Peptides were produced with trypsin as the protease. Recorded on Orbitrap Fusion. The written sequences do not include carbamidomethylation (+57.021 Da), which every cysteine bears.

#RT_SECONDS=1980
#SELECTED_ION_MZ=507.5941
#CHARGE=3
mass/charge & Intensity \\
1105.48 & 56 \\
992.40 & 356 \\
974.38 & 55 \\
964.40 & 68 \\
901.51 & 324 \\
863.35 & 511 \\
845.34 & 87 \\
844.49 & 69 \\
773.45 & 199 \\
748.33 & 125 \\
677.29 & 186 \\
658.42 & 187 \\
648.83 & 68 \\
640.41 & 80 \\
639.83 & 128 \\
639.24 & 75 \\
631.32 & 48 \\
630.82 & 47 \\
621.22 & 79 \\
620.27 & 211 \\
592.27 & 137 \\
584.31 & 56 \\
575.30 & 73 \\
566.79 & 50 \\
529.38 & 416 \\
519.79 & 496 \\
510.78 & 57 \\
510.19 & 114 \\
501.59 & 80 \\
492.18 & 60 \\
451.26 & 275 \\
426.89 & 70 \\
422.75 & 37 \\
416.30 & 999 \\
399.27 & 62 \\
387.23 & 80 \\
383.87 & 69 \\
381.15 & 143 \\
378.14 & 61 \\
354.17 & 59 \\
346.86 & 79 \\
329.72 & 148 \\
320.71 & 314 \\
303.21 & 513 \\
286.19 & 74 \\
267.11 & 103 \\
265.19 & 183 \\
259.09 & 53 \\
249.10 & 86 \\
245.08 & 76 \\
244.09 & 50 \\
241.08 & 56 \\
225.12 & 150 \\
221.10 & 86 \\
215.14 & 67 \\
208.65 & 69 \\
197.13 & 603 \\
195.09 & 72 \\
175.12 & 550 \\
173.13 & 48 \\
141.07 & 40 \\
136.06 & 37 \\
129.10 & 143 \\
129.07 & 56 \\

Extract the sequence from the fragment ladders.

With m/z 507.5941 and charge 3+, the precursor has a neutral mass of 1519.760 Da.

Series: y; read from: C-terminus; start: water plus a proton (19.018):
y1 175.12: +156.10 = R
y2 303.21: +128.09 = K
y3 416.30: +113.09 = L/I
y4 529.38: +113.08 = L/I
y5 658.42: +129.04 = E
y6 773.45: +115.03 = D
y7 844.49: +71.04 = A
y8 901.51: +57.02 = G
Final y -> MH+: 619.26 = a stretch that the mass alone does not identify

b series (read from the N-terminus; start 1.007, a proton):
b 225.12: +224.11 = a stretch that the mass alone does not identify
b 354.17: +129.05 = E
b 620.27: +266.10 = a gap that may be E + H (this step gives no order)
b 677.29: +57.02 = G
b 748.33: +71.04 = A
b 863.35: +115.02 = D
b 992.40: +129.05 = E
b 1105.48: +113.08 = L/I
Last b ion to whole peptide (MH+, less water): 397.28 = a stretch that the mass alone does not identify

So far the sequence reads [gap 224.11]E[gap 266.10]GADELLKR, with masses in place of the unread parts. Leu and Ile weigh the same, so both are written L.

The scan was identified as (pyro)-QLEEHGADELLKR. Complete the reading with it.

Gap 224.11 -> (pyro)-QL (224.116)
Gap 266.10 -> EH (266.102)
The whole peptide comes to 1519.763 Da, against 1519.760 measured.

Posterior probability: 0.99
Fragment matches: 416.30: y(3), 197.13: a(2), 175.12: y(1), 303.21: y(2), 863.35: b(8), 519.79: y(9)^2, 529.38: y(4), 992.40: b(9), 901.51: y(8), 320.71: y(5)-H2O^2, 451.26: y(8)^2, 620.27: b(5), 773.45: y(6), 658.42: y(5), 677.29: b(6), 265.19: y(4)^2, 225.12: b(2), 329.72: y(5)^2, 381.15: int. HGAD, 592.27: a(5), 639.83: y(11)-H2O^2, 748.33: b(7), 267.11: int. EH, 845.34: b(8)-H2O, 249.10: int. EH-H2O, 640.41: y(5)-H2O, 387.23: y(6)^2, 501.59: parent-H2O^3, 245.08: int. DE, 286.19: y(2)-NH3, 575.30: y(10)-H2O^2, 195.09: int. HG, 844.49: y(7), 208.65: y(3)^2, 964.40: a(9), 648.83: y(11)^2, 399.27: y(3)-NH3, 354.17: b(3), 510.78: y(9)-H2O^2, 584.31: y(10)^2, 1105.48: b(10), 129.07: int. GA, 241.08: int. EE-H2O, 974.38: b(9)-H2O, 259.09: int. EE, 244.09: int. GAD, 422.75: y(7)^2